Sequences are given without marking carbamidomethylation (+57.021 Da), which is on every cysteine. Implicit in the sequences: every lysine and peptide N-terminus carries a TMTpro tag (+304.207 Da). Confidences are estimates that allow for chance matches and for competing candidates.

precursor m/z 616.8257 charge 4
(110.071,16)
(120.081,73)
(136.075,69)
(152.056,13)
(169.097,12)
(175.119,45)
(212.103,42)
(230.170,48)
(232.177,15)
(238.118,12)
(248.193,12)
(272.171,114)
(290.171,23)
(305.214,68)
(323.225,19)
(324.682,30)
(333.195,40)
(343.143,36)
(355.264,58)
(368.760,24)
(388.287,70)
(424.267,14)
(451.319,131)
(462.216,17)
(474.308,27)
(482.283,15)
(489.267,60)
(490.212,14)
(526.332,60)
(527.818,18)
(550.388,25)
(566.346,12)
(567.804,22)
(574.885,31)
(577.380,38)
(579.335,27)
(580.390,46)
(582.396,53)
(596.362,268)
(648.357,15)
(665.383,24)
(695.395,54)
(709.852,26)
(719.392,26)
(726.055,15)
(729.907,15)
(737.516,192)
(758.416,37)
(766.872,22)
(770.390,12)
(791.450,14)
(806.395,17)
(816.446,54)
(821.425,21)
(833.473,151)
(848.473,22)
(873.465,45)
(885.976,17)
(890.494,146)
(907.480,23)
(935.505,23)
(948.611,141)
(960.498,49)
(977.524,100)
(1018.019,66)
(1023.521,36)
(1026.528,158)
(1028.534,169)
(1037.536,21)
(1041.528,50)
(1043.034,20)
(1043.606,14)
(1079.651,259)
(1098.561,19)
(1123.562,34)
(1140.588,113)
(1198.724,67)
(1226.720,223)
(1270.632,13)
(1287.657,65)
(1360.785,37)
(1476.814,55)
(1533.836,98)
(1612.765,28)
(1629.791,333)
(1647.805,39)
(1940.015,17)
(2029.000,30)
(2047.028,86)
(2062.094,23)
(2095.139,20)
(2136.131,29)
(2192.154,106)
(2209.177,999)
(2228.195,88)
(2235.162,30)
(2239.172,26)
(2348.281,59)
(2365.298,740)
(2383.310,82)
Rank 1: KPNMFYSGPAS[Phospho]PARPR
ID confidence: almost certain, 99%
Mods: phosphorylation on S11 | Formula: C95[13C]14H173N26[15N]4O30PS | Monoisotopic mass: 2463.2743 Da | Error: -0.3 ppm | Intensity explained: 42% | Backbone bonds with an ion: 10 of 15 | Protein match: ATPase family AAA domain-containing protein 2 (Atad2, G3X963) | Measured neutral mass: 2463.274 Da
Identified fragments:
imm(F): 120.081
imm(Y): 136.075
int(PA): 169.097
y(1): 175.119
int(PN): 212.103
y(2): 272.171
y(5)-NH3²⁺: 290.171
intact tag: 305.214
y(6)-H3PO4²⁺: 333.195
int(PNM): 343.143
y(4)-NH3: 482.283
y(10)-H3PO4²⁺: 489.267
int(PNMF): 490.212
y(5)-NH3: 579.335
y(5): 596.362
y(6)-H3PO4: 665.383
b(6)²⁺: 695.395
y(13)-H3PO4²⁺: 709.852
b(7)-H2O²⁺: 729.907
b(1): 737.516
b(8)-H2O²⁺: 758.416
y(14)-H3PO4²⁺: 766.872
y(8)-H3PO4: 833.473
b(11)-H3PO4²⁺: 885.976
y(9)-H3PO4: 890.494
b(3): 948.611
y(10)-H3PO4: 977.524
b(4): 1079.651
y(11)-H3PO4: 1140.588
a(5): 1198.724
b(5): 1226.720
y(12)-H3PO4: 1287.657
b(7): 1476.814
b(8): 1533.836
y(15)-H3PO4: 1629.791
b(14)-H3PO4: 2095.139

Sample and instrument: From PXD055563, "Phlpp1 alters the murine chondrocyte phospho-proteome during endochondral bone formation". In terms of species, the sample is from Mus musculus. The sample: material: chondrocytes; extract: phosphopeptide enriched (Fe-NTA); fraction: 04. Enzyme: trypsin. The mass spectrometer was Orbitrap Fusion Lumos.